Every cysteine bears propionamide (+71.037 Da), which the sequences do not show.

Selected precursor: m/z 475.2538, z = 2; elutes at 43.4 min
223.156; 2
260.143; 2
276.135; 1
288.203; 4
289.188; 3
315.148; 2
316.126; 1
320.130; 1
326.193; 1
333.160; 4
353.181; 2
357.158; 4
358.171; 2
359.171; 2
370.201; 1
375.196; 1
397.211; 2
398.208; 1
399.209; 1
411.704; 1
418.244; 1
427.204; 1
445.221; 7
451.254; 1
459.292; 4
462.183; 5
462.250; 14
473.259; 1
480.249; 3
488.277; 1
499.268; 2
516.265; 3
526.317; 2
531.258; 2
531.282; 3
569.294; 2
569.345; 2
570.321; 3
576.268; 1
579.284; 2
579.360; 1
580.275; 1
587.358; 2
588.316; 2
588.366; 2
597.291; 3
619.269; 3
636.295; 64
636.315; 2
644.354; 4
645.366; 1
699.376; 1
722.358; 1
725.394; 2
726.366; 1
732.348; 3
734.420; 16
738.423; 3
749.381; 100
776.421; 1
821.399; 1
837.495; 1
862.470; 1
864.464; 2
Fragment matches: y2 +LR at 288.203, y3 +C at 462.250, y4 +C at 636.295, y5 +L at 749.381, y5 2+ at 375.196, y6 +I at 862.470, y3-NH3 at 445.221, y4-NH3 at 619.269, y5-NH3 at 732.348, internal LCC at 462.183
Best candidate: SILCCLR (confidence 0.98)
Formula: C39H72N12O11S2
Backbone bonds with an ion: 5 of 6
Source protein: Prostaglandin E synthase 3 (PTGES3, Q15185)
Order not shown by the fragments: L6-R7

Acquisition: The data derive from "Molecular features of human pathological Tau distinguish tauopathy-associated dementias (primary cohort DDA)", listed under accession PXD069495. Organism of origin: Homo sapiens. Sample conditions: material: cerebral cortex; clinical group: Alzheimer disease; extract: sarkosyl-insoluble fraction. For digestion, trypsin was used. MS used: timsTOF Pro.